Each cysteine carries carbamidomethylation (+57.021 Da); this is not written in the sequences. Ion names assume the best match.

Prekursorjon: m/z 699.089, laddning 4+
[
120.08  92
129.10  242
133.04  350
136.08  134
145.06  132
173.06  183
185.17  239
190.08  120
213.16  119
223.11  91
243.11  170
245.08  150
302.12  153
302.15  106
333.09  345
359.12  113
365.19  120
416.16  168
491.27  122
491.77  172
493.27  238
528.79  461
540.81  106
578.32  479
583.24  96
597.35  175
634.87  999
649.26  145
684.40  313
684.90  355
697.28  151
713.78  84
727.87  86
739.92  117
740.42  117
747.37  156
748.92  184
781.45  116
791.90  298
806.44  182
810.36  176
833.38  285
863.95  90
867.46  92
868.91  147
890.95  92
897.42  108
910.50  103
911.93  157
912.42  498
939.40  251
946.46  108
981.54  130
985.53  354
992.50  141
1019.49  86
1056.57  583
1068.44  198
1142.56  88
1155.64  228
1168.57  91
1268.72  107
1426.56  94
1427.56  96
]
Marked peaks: 781.45 [y8], 985.53 [y10], 493.27 [y10++], 1056.57 [y11], 528.79 [y11++], 1155.64 [y12], 578.32 [y12++], 1268.72 [y13], 634.87 [y13++], 684.40 [y14++], 748.92 [y15++], 806.44 [y16++], 992.50 [y19++], 173.06 [b2], 333.09 [b3], 697.28 [b6], 810.36 [b7], 939.40 [b8], 1068.44 [b9], 649.26 [b11++], 1426.56 [b12], 713.78 [b12++], 365.19 [y4-H2O], 739.92 [y15-H2O++], 583.24 [b10-NH3++], 145.06 [a2], 185.17 [VL-CO internal], 213.16 [VL internal], 245.08 [DE internal], 359.12 [END internal], 120.08 [imm(F)], 133.04 [imm(C(cam))], 684.90 [y14++ iso1], 740.42 [y15-H2O++ iso1], 1427.56 [b12 iso1]
Candidates:
1. DGCLNHIEENDEVLVAGFGRKGHAVG	0.99
Intensity explained: 65% | Precursor neutral mass: 2792.327 Da | Order not shown by the fragments: D1-G2, L4-H6, G17-F18, G19-G26

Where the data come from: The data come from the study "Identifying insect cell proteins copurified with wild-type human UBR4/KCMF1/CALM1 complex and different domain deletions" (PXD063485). Sample origin: Trichoplusia ni. Conditions of this sample: strain: High Five cells; material: purified recombinant human UBR4/KCMF1/CALM1 complex with copurified insect proteins; extract: HisTrap affinity and size-exclusion purification. The proteins were cleaved with Asp-N. MS2 spectra: HCD, acquired on Orbitrap Exploris 480.